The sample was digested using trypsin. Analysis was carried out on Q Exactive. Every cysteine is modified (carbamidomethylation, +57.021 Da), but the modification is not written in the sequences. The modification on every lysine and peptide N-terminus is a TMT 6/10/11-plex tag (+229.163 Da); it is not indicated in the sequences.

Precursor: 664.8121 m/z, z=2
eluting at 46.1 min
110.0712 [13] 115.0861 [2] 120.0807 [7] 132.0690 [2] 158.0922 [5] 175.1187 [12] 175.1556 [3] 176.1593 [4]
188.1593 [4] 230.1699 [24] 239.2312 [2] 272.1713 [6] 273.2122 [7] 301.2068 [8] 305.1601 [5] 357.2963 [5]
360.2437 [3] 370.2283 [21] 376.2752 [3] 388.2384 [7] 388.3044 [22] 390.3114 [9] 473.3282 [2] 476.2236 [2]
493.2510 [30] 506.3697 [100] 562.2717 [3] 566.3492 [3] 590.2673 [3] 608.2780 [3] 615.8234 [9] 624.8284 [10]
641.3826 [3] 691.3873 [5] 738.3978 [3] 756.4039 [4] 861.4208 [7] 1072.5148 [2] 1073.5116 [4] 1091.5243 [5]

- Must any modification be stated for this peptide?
  Yes, it is modified: phosphorylation on S2.

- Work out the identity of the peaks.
  120.0807 (F immonium), 158.0922 (y1-NH3), 175.1187 (y1), 230.1699 (cleaved tag), 273.2122 (a1), 301.2068 (b1), 305.1601 (y2-NH3), 370.2283 (b2-H3PO4), 476.2236 (y4-NH3), 493.2510 (y4), 566.3492 (b4-H3PO4), 590.2673 (y5-H2O), 608.2780 (y5), 615.8234 (parent-H3PO4 2+), 738.3978 (b6-H3PO4), 861.4208 (y8)

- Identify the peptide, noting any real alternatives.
  AS[Phospho]PVGDGNFR
Assignment confidence: 0.99
Next best: none found

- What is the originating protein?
  C2 domain-containing protein 5 (C2CD5, Q86YS7), residues 851 to 860.